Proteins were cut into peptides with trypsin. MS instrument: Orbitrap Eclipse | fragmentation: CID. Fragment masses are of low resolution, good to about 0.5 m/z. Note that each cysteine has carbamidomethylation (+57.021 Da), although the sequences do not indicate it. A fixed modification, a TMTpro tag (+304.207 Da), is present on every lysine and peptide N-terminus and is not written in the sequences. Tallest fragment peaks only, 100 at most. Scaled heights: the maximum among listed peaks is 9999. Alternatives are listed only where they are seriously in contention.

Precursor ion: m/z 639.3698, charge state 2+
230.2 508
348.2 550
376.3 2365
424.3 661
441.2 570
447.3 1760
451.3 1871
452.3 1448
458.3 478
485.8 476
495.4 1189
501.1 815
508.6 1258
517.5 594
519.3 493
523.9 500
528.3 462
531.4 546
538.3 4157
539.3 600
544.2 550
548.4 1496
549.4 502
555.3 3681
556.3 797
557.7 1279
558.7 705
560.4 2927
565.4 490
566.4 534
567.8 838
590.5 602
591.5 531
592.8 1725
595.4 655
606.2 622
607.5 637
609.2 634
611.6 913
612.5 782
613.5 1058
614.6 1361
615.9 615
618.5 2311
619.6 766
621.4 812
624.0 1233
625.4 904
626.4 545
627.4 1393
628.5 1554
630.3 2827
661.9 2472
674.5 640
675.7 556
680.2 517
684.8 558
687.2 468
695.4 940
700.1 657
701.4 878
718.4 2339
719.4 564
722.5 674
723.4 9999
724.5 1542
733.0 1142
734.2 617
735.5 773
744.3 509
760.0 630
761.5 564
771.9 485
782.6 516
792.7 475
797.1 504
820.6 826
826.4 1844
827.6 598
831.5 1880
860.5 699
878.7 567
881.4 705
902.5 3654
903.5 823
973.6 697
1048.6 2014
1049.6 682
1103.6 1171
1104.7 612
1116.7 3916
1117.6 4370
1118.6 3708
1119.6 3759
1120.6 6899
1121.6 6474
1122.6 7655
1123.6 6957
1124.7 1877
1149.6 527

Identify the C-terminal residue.
R, that is, arginine.

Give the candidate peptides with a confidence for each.
1. AALYPPWR, probability 99%

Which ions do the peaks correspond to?
348.2	a1
376.3	b1
441.2	y3-17
447.3	b2
458.3	y3
538.3	y4-17
539.3	y4-17 isotope
555.3	y4
556.3	y4 isotope
560.4	b3
630.3	p-18^2
701.4	y5-17
718.4	y5
719.4	y5 isotope
723.4	b4
724.5	b4 isotope
820.6	b5
831.5	y6
902.5	y7
903.5	y7 isotope
1103.6	b7
1104.7	b7 isotope

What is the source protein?
Rod outer segment membrane protein 1 (ROM1, Q03395), residues 90 to 97.

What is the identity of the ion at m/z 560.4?
m/z 560.4: b3, the first 3 residues (AAL), charge 1+.

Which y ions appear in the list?
y3, y4, y5, y6 and y7.

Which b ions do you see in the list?
b1, b2, b3, b4, b5 and b7.